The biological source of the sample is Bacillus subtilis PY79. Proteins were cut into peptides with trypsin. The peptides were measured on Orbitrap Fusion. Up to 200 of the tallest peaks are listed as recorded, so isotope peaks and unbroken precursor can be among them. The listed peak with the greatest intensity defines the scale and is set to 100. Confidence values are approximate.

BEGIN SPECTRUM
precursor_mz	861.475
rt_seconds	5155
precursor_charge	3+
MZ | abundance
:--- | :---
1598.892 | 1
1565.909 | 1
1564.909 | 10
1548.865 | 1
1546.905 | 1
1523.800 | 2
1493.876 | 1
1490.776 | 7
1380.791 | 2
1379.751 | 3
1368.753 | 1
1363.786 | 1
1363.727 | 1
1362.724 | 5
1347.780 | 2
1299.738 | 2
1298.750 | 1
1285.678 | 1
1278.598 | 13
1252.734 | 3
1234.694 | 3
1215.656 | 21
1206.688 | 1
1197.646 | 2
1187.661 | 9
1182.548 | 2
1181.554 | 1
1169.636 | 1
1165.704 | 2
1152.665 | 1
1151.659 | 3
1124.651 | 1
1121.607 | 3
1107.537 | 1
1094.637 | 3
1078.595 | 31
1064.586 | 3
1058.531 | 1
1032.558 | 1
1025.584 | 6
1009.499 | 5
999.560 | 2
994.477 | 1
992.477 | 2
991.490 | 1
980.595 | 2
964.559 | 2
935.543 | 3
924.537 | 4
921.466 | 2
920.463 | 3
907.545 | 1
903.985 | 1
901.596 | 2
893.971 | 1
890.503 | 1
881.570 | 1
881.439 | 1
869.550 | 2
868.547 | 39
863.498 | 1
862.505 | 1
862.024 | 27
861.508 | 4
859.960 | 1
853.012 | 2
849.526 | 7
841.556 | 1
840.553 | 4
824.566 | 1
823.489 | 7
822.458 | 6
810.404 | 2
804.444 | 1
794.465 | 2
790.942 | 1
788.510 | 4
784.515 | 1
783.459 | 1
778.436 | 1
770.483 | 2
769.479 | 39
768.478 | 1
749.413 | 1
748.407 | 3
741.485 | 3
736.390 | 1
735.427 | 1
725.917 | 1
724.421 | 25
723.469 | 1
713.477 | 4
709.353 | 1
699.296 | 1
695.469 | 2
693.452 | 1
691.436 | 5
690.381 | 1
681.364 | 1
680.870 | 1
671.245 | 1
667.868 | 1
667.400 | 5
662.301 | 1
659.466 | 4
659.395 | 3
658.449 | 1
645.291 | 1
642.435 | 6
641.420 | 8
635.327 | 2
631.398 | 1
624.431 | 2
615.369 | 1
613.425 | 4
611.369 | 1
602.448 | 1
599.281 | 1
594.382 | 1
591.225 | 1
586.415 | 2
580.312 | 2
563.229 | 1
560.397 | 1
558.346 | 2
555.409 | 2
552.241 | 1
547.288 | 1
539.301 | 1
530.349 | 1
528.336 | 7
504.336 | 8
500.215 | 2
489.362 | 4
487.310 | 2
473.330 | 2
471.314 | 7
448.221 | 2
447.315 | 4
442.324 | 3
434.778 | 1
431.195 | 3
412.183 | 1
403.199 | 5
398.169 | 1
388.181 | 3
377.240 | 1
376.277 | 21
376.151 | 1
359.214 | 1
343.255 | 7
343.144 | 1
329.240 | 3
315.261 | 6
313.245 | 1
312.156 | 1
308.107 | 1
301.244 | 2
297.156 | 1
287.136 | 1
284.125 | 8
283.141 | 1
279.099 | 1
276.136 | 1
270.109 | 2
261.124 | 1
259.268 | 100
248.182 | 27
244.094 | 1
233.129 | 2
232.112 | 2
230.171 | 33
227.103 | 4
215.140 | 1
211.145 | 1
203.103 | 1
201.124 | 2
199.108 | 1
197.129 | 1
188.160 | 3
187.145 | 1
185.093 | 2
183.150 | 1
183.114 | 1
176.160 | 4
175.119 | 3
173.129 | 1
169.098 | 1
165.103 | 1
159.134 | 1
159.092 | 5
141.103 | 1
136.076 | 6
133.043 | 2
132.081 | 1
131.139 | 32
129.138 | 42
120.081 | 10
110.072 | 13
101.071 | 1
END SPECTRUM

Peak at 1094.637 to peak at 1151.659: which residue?
The observed gap, 57.022, agrees with the residue mass of glycine (G), 57.021.

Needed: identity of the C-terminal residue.
K, that is, lysine.

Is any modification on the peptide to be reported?
The answer is yes: a TMT 6/10/11-plex tag on the N-terminus, carbamidomethylation on C11 and a TMT 6/10/11-plex tag on K19.

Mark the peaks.
376.28 y1, 504.34 y2, 667.40 y3, 724.42 y4, 823.49 y5, 924.54 y6, 1025.58 y7, 1124.65 y8, 343.26 b1, 471.31 b2, 528.34 b3, 641.42 b4, 769.48 b5, 868.55 b6, 1094.64 b8, 1151.66 b9, 487.31 y2-NH3, 315.26 a1, 613.43 a4, 741.49 a5, 840.55 a6, 284.13 internal-PEG, 431.20 internal-PEGF, 448.22 internal-VGYQ, 591.23 internal-PEGFC[+57.0215], 101.07 imm Q, 120.08 imm F, 133.04 imm C(cam), 136.08 imm Y, 230.17 intact tag, 129.14 reporter ion, 131.14 reporter ion, 770.48 b5 13C, 841.56 a6 13C, 869.55 b6 13C, 1152.67 b9 13C

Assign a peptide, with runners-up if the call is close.
* [+229.1629]-IQGIQVPEGFC[+57.0215]VTTVGYQK[+229.1629], 99%
Probably mixed in: [+229.1629]-LQSTYIEGLLK[+229.1629], 2+, precursor 862.02. Ions: 489.36 y2, 558.35 b3, 602.45 y3, 659.40 b4, 659.47 y4, 788.51 y5, 822.46 b5, 901.60 y6, 935.54 b6, 1064.59 b7, 1121.61 b8, 1165.70 y8, 1234.69 b9, 1252.73 y9, 1347.78 b10, 1380.79 y10